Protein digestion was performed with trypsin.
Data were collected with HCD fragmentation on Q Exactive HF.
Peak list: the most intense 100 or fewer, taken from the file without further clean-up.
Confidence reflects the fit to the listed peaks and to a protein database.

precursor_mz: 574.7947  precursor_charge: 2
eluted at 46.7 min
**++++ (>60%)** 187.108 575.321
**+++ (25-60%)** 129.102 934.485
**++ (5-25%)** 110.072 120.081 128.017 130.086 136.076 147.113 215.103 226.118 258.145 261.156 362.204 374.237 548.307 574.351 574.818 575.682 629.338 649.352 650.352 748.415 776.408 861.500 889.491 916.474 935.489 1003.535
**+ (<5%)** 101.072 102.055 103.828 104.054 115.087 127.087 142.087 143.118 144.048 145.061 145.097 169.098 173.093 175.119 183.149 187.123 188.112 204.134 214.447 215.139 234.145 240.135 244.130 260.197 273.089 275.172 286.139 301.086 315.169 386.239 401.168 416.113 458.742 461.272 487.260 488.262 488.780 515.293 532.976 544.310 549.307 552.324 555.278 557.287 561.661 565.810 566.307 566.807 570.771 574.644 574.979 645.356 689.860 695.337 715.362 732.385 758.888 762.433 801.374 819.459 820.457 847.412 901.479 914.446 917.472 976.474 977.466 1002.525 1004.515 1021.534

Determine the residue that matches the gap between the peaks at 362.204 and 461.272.
Gap 99.068: valine (V), residue mass 99.068.

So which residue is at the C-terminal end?
Lysine (K).

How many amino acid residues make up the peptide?
Its length is 12 residues.

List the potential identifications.
DVDGLTSVSAGK (prob. 99%)

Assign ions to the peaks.
y1-H2O = 129.10, y1-NH3 = 130.09, y1 = 147.11, a2 = 187.11, a2 13C = 188.11, y2 = 204.13, b2 = 215.10, internal LT = 215.14, y3-NH3 = 258.15, y3 = 275.17, internal DGL = 286.14, internal VSAG = 315.17, y4 = 362.20, y10-H2O^2 = 458.74, y5 = 461.27, y6 = 548.31, y6 13C = 549.31, y7 = 649.35, y7 13C = 650.35, y8 = 762.43, y9 = 819.46, y9 13C = 820.46, y10-H2O = 916.47, y10-H2O 13C = 917.47, y10 = 934.49, y10 13C = 935.49

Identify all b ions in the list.
b2.

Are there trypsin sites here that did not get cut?
None.

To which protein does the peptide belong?
C-1-tetrahydrofolate synthase, cytoplasmic (Mthfd1, Q922D8), residues 123 to 134.